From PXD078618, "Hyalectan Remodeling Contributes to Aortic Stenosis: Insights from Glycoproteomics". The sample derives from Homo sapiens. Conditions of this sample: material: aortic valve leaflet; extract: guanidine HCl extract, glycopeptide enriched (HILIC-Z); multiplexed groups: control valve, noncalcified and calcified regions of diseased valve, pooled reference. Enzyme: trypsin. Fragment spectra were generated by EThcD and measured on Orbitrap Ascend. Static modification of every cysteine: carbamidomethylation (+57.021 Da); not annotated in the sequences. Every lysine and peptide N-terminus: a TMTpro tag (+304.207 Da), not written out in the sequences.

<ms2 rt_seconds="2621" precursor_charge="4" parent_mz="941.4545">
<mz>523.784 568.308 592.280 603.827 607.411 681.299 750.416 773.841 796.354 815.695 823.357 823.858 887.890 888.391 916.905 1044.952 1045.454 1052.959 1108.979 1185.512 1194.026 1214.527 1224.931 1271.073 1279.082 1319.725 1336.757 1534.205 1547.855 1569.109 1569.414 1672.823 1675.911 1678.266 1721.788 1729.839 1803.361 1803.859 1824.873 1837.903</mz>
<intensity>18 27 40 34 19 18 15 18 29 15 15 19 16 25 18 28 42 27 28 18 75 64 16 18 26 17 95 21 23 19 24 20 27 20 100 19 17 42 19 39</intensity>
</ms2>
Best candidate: SVVCLGSGAALGPGQGEAGAGTGQSCPTGSRPPDM[Oxidation]R 90%
Elemental formula: C146[13C]7H253N47[15N]2O55S3; Calculated mass: 3761.7844 Da; Mass error: +1.2 ppm; Observed mass: 3761.789 Da; Residues whose order the peaks leave open: L5-A10, P13-G14, G16-G19, A20-G21, T22-D34
Fragment assignments: c3 (607.41); b4 (750.42); y24 3+ (796.35); y15-NH3 2+ (823.36); z15 2+ (823.86); z17 2+ (887.89); z17 2+ isotope (888.39); z21 2+ (1044.95); z21 2+ isotope (1045.45); y21 2+ (1052.96); z22 2+ (1108.98); y24-NH3 2+ (1185.51); y24 2+ (1194.03); z25 2+ (1214.53); z26 2+ (1271.07); y26 2+ (1279.08); b11 (1319.73); c11 (1336.76); c14 (1547.86); c15 (1675.91); z35 2+ (1678.27); c34 2+ (1729.84); c35 2+ (1803.36); c35 2+ isotope (1803.86)